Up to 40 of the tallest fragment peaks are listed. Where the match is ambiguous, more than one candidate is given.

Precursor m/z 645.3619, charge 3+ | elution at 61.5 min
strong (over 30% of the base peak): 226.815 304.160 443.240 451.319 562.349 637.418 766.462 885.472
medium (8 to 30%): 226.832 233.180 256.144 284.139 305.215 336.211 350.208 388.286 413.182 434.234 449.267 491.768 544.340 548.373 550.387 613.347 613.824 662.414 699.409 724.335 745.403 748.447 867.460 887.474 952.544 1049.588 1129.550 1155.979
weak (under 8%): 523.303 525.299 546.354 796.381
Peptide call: no peptide assigned
Measured neutral mass: 1933.064 Da

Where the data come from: Proteolysis: trypsin. MS/MS acquired on Orbitrap Fusion Lumos.